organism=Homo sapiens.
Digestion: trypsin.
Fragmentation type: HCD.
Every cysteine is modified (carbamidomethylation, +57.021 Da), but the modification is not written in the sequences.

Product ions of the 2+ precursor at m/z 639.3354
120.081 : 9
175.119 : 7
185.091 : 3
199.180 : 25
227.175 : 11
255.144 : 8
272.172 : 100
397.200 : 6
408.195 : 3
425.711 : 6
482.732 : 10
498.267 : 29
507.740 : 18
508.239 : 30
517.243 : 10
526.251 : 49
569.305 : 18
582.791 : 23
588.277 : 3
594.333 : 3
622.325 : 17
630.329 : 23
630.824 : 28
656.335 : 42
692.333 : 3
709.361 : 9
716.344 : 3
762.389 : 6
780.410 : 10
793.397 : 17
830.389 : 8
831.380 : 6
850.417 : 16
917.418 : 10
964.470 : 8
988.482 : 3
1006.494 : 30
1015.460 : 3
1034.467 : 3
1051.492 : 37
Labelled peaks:
y1 175.12
y2 272.17
y4 498.27
y5 569.31
y6 656.34
y7 793.40
y7^2 397.20
y8 850.42
y8^2 425.71
y9^2 482.73
y10 1051.49
y10^2 526.25
y11^2 582.79
b2 227.18
b6 622.33
b7 709.36
b10 1006.49
y2-17 255.14
y10-17 1034.47
y10-18^2 517.24
b7-17 692.33
b8-18 762.39
b10-18 988.48
a2 199.18
a6 594.33
precursor-18^2 630.33
precursor-17^2 630.82
Best hit: LLSNGHSAPEPR
Estimated probability: 99%
Modifications: none
Calculated mass: 1276.6524 Da
Intensity explained: 83%
Protein's organism: Homo sapiens
Precursor neutral mass: 1276.656 Da
Residues the ladder does not order: P9-E10